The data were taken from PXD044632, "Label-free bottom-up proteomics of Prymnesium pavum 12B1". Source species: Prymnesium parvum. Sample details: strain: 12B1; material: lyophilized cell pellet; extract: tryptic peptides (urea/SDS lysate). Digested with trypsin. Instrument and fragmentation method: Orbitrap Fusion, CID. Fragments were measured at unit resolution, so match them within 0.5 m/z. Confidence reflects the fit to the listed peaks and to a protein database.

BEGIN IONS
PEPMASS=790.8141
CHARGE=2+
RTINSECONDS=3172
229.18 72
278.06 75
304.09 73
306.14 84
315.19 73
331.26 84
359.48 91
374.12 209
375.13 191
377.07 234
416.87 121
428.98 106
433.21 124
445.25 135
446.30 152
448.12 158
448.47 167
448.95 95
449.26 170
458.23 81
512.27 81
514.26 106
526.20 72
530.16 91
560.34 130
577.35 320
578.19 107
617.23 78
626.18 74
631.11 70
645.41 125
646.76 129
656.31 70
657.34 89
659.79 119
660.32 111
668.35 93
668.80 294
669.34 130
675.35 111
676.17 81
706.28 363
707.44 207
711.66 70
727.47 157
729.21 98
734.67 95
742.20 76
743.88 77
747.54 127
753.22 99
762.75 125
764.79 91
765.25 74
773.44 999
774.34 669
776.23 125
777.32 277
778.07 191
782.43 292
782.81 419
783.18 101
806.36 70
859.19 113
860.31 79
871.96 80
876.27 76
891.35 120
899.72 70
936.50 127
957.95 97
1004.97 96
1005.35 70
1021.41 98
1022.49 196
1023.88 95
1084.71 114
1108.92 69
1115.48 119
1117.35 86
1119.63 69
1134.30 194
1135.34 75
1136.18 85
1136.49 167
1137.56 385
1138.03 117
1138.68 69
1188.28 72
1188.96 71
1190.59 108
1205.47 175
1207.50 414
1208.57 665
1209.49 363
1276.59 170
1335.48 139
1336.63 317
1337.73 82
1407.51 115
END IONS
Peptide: NMQADDEAEEAAMR
ID confidence: secure, 99%
Modified residues: none | Elemental formula: C60H97N19O27S2 | Precursor mass error: -6.7 ppm | Bond coverage: 11 of 13 | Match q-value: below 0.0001 | From protein: Uncharacterized protein (AB1Y20_013909, A0AB34IEI7) | Protein's organism: Prymnesium parvum | Measured neutral mass: 1579.614 Da
Labelled peaks:
m/z 229.18: b2-NH3+
m/z 306.14: y2+
m/z 374.12: b3+
m/z 377.07: y3+
m/z 445.25: b4+
m/z 448.12: y4+
m/z 577.35: y5+
m/z 578.19: y5+ iso1
m/z 668.35: y12++
m/z 675.35: b6+
m/z 706.28: y6+
m/z 707.44: y6+ iso1
m/z 776.23: a7+
m/z 777.32: y7+
m/z 1021.41: y9+
m/z 1115.48: b10-H2O+
m/z 1136.49: y10+
m/z 1207.50: y11+
m/z 1335.48: y12+